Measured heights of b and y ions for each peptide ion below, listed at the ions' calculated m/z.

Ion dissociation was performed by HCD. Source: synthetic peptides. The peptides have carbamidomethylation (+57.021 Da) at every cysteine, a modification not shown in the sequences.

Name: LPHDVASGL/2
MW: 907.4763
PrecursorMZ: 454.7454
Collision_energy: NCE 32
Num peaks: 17
132.102 100 y1
189.123 86 y2
211.144 5 b2
232.119 1 b4++
276.155 13 y3
347.193 1 y4
348.203 12 b3
360.687 1 b7++
389.198 2 b8++
463.230 24 b4
561.288 1 y6
562.298 23 b5
633.336 23 b6
698.347 1 y7
720.367 9 b7
777.389 23 b8
795.400 3 y8

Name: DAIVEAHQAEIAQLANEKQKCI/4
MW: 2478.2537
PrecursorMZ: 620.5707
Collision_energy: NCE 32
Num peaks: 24
132.102 44 y1
187.071 74 b2
292.133 37 y2
300.155 50 b3
399.224 6 b4
420.228 11 y3
460.237 14 y7++
495.755 10 y8++
548.286 15 y4
552.298 22 y9++
616.327 18 y10++
627.660 25 y16+++
651.339 25 y17+++
651.845 21 y11++
676.381 7 y5
694.353 31 y18+++
708.387 14 y12++
727.376 100 y19+++
765.070 28 y20+++
805.424 8 y6
808.427 34 y14++
872.457 10 y15++
919.467 22 y7
990.504 26 y8

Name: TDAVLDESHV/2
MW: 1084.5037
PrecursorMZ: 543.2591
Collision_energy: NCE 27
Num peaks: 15
217.082 54 b2
255.145 10 y2
288.119 75 b3
342.177 8 y3
350.169 2 y6++
387.187 20 b4
399.703 1 y7++
435.222 1 y8++
471.220 17 y4
500.271 3 b5
586.247 36 y5
699.331 100 y6
798.399 36 y7
869.436 47 y8
984.463 8 y9

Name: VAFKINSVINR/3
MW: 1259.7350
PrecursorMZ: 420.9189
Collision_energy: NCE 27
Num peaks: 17
171.113 27 b2
175.119 12 y1
251.161 2 y4++
289.162 14 y2
318.181 2 b3
402.246 69 y3
472.288 55 y8++
501.314 15 y4
545.822 80 y9++
559.360 4 b5
581.341 100 y10++
588.346 24 y5
673.403 2 b6
702.389 66 y6
760.435 13 b7
815.473 81 y7
943.568 8 y8

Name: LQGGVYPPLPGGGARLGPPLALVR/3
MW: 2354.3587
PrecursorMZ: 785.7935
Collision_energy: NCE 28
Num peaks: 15
175.119 3 y1
242.150 16 b2
299.171 2 b3
356.193 3 b4
455.261 7 b5
618.325 6 b6
715.377 1 b7
715.933 20 y15++
821.002 35 y17++
869.528 100 y18++
925.514 2 b9
951.060 40 y19++
1000.594 4 y20++
1029.105 5 y21++
1057.615 31 y22++

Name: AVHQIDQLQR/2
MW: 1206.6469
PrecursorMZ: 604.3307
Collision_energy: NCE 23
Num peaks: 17
171.113 1 b2
175.119 4 y1
303.178 4 y2
308.172 20 b3
416.262 1 y3
436.230 12 b4
519.278 100 y8++
544.320 8 y4
549.314 9 b5
568.812 5 y9++
659.347 14 y5
664.341 6 b6
772.431 19 y6
900.490 25 y7
905.484 1 b8
1033.542 3 b9
1037.549 4 y8

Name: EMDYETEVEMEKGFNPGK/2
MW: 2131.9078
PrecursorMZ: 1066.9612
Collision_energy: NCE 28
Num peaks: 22
301.187 100 y3
376.117 22 b3
415.230 22 y4
539.181 8 b4
619.320 35 y6
733.353 10 y13++
747.415 21 y7
769.271 8 b6
797.875 9 y14++
876.457 23 y8
879.406 36 y15++
898.313 11 b7
936.920 29 y16++
997.382 9 b8
1002.440 20 y17++
1007.498 32 y9
1136.541 67 y10
1235.609 38 y11
1364.651 26 y12
1465.699 27 y13
1594.742 9 y14
1718.692 7 b14

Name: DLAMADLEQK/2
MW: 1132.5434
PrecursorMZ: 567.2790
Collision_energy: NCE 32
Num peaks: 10
147.113 51 y1
229.118 100 b2
275.171 24 y2
300.155 50 b3
404.214 10 y3
517.298 20 y4
632.325 25 y5
703.362 60 y6
834.403 61 y7
905.440 75 y8

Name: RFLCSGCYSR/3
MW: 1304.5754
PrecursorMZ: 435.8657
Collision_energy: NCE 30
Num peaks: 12
175.119 43 y1
262.151 50 y2
293.126 5 y4++
304.177 52 b2
417.261 83 b3
425.214 100 y3
577.292 31 b4
585.245 67 y4
642.266 60 y5
664.324 11 b5
721.345 29 b6
729.298 49 y6

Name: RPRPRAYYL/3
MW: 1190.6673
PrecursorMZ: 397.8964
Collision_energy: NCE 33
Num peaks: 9
132.102 100 y1
205.635 43 b3++
254.161 28 b2
295.165 26 y2
332.212 14 b5++
449.262 43 b7++
518.290 63 y8++
530.794 23 b8++
782.420 45 y6

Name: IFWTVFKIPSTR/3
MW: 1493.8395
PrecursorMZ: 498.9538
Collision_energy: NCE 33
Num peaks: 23
175.119 9 y1
230.629 10 y4++
261.160 18 b2
276.167 16 y2
287.171 1 y5++
351.219 4 y6++
363.199 6 y3
424.753 10 y7++
447.239 1 b3
460.251 100 y4
474.287 11 y8++
524.811 27 y9++
548.287 1 b4
573.336 36 y5
610.347 1 b10++
617.851 43 y10++
647.355 1 b5
691.385 28 y11++
701.430 32 y6
848.499 51 y7
922.519 3 b7
947.567 19 y8
1048.615 17 y9

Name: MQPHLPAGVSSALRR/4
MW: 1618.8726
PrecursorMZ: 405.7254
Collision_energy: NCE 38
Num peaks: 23
175.119 44 y1
247.613 1 b4++
260.106 13 b2
301.690 2 y5++
338.533 2 y10+++
345.206 8 y6++
357.159 2 b3
394.741 3 y7++
423.251 28 y8++
444.304 2 y3
458.770 38 y9++
494.218 10 b4
507.296 100 y10++
563.838 17 y11++
602.373 5 y5
607.302 1 b5
632.368 3 y12++
645.337 1 b13++
689.405 16 y6
788.474 2 y7
845.495 6 y8
916.532 5 y9
1013.585 3 y10

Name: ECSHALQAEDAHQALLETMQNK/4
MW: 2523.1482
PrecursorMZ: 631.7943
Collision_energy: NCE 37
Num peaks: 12
147.113 84 y1
261.156 84 y2
389.214 20 y3
520.255 74 y4
585.209 44 b5
621.302 100 y5
675.281 48 b12++
692.356 20 y12++
739.310 22 b13++
750.345 81 y6
774.828 58 b14++
863.429 49 y7

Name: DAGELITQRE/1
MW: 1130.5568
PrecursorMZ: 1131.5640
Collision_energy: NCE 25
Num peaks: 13
304.162 3 y2
373.135 4 b4
432.220 4 y3
486.219 12 b5
533.268 3 y4
599.304 7 b6
646.352 2 y5
700.351 3 b7
759.436 27 y6
828.410 2 b8
945.500 3 y8
984.511 15 b9
1016.537 100 y9